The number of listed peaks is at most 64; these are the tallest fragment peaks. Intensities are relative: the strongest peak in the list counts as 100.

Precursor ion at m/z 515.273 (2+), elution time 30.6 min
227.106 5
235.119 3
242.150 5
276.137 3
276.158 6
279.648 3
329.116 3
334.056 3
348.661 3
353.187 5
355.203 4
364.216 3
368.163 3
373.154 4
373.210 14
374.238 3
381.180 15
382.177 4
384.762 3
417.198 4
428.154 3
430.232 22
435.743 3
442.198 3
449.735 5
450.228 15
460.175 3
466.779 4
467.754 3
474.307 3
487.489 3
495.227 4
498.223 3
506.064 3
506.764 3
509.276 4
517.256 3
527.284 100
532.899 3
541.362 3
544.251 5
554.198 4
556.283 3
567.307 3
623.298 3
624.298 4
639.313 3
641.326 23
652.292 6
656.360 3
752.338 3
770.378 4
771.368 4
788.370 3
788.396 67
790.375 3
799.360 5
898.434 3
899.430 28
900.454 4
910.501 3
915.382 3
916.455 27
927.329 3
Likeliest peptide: IQFNPGPEK - 99%
Mods: none
Theoretical neutral mass: 1028.5291 Da
Explained intensity: 66%
Bonds covered: 7 of 8
Species: Homo sapiens
Observed mass: 1028.531 Da
Order not shown by the fragments: E8-K9
Fragment annotation: 527.284 (y5), 788.396 (y7), 899.430 (y8-NH3), 916.455 (y8), 641.326 (y6), 430.232 (y4), 381.180 (int PGPE), 373.210 (y3), 276.158 (y2), 242.150 (b2), 771.368 (y7-NH3), 770.378 (y7-H2O), 509.276 (y5-H2O), 355.203 (y3-H2O), 624.298 (y6-NH3), 506.764 (precursor-NH3²⁺), 276.137 (int QF)

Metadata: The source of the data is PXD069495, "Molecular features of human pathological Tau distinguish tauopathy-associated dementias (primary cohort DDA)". This sample is of Homo sapiens origin. Cortex homogenised, sarkosyl-insoluble fraction isolated by ultracentrifugation, FASP trypsin digestion with acrylamide alkylation, C18 desalting; nanoElute C18 90 min gradient on timsTOF Pro in DDA-PASEF mode. The sample: material: cerebral cortex; clinical group: Alzheimer disease; extract: sarkosyl-insoluble fraction. The peptides come from proteins digested with trypsin. Instrument: timsTOF Pro.